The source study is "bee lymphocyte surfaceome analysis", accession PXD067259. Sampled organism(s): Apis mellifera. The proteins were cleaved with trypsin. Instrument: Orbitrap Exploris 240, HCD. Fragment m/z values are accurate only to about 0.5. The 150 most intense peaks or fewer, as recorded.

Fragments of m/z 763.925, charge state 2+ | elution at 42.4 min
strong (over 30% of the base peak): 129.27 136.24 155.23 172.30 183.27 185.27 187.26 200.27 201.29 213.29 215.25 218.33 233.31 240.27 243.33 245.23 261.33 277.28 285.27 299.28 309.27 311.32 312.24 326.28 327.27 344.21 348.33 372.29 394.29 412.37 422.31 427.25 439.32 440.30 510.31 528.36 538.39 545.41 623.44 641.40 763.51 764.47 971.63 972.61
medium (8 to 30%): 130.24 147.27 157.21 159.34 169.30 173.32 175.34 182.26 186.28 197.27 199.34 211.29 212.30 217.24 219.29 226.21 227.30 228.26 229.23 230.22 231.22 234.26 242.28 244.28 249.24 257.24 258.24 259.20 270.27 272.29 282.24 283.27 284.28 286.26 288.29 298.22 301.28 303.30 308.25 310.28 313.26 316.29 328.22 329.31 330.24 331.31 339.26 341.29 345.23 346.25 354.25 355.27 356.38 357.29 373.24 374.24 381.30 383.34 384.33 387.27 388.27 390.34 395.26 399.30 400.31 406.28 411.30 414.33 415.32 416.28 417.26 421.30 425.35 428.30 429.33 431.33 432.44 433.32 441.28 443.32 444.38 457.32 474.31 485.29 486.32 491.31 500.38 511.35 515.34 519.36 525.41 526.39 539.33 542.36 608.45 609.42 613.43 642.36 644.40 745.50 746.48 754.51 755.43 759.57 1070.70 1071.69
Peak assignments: 147.27 y1 | 172.30 a2 | 200.27 b2 or y2-18 | 218.33 y2 | 257.24 b3 | 331.31 y3 | 344.21 b4 | 439.32 b5-18 | 444.38 y4 | 457.32 b5 | 538.39 b6-18 | 545.41 y5 | 759.57 y7 | 971.63 y9 | 972.61 y9 iso1 | 1070.70 y10 | 1071.69 y10 iso1
Top hit: QAGSIVPDVDTLIAK
ID confidence: very high
PTMs: none
Chemical formula: C67H115N17O23
Calculated mass: 1525.8352 Da
Share of listed intensity explained: 15%
Backbone bonds with an ion: 10 of 14
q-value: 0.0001
Protein: Electron transfer flavoprotein subunit beta (410308, A0A7M7R479)
Organism: Apis mellifera